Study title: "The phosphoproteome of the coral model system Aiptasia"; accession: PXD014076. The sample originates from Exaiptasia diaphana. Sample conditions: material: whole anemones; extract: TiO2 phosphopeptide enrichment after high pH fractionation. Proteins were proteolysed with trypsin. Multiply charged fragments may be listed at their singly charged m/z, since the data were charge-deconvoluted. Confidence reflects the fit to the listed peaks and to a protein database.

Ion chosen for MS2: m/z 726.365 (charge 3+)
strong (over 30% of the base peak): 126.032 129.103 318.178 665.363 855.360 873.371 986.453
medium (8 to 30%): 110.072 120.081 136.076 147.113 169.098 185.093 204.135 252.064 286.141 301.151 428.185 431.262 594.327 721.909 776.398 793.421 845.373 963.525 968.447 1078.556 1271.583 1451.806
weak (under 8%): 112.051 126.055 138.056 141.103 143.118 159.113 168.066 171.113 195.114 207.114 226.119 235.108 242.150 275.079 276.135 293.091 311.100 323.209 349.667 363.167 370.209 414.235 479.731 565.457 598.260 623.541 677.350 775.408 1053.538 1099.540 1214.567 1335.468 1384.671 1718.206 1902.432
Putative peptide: ETDNRQEIIDGLQAYINGK
Certainty: 99%
Elemental formula: C92H149N27O34; Monoisotopic mass: 2176.0760 Da; Bonds covered: 12 of 18; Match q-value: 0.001; Source protein: Uncharacterized protein (A0A913XDE6); Residues: 426-444; Species: Exaiptasia diaphana
Labelled peaks:
m/z 147.113: y1 +K
m/z 204.135: y2 +G
m/z 318.178: y3 +N
m/z 431.262: y4 +I
m/z 594.327: y5 +Y
m/z 665.363: y6 +A
m/z 793.421: y7 +Q
m/z 963.525: y9 +GL
m/z 1078.556: y10 +D
m/z 873.371: b7
m/z 986.453: b8 +I
m/z 1099.540: b9 +I
m/z 1214.567: b10 +D
m/z 1271.583: b11 +G
m/z 1384.671: b12 +L
m/z 129.103: y1-H2O
m/z 301.151: y3-NH3
m/z 414.235: y4-NH3
m/z 776.398: y7-NH3
m/z 598.260: b5-H2O
m/z 855.360: b7-H2O
m/z 428.185: b7-H2O++
m/z 968.447: b8-H2O
m/z 845.373: a7
m/z 143.118: internal GL-CO
m/z 171.113: internal GL
m/z 207.114: internal AY-CO
m/z 235.108: internal AY
m/z 242.150: internal LQ
m/z 286.141: internal IDG
m/z 363.167: internal QAY
m/z 370.209: internal GLQA
m/z 136.076: immonium Y